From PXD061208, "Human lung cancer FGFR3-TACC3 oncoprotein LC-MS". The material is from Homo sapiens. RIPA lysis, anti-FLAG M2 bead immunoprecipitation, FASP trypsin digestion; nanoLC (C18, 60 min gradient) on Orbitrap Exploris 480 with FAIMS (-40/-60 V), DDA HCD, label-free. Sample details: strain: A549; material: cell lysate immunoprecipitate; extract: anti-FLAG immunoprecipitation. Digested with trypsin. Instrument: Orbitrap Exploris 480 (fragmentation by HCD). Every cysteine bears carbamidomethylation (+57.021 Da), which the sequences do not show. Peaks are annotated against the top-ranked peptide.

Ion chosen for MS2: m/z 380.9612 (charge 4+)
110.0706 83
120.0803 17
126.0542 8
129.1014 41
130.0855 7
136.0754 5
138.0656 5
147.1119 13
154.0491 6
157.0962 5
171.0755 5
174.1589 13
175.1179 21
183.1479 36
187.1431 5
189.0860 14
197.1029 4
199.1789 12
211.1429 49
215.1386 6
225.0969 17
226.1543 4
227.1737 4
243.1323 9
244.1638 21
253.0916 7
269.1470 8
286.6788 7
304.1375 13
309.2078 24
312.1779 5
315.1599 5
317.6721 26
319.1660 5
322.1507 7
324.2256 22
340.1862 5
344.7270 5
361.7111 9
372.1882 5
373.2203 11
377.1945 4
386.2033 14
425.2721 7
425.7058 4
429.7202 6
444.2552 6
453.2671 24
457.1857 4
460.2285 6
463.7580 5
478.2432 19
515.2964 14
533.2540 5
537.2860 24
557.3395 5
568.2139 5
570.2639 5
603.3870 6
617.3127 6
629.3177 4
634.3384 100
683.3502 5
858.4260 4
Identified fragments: y1 175.12, y2 312.18, y4 537.29, y4²⁺ 269.15, y5 634.34, y5²⁺ 317.67, y6²⁺ 386.20, y7 858.43, y7²⁺ 429.72, y8²⁺ 478.24, y8³⁺ 319.17, b2 211.14, b3 324.23, b4 453.27, b8²⁺ 444.26, y5-NH3 617.31, a2 183.15, a4 425.27, internal-SH-CO 197.10, internal-LL-CO 199.18, internal-LE-CO 215.14, internal-SH 225.10, internal-LL 227.17, internal-LE 243.13, internal-PSH-H2O 304.14, internal-PSH 322.15, internal-ELP 340.19, internal-HPPQ 460.23, immonium H 110.07
Proposed sequence: PLLELPSHPPQHR
ID confidence: very high, 99%
PTMs: none | Chemical formula: C69H109N21O18 | Monoisotopic mass: 1519.8259 Da | Precursor mass error: -6.7 ppm | Bonds covered: 10 of 12 | Residues the ladder does not order: P1-L2, P10-Q11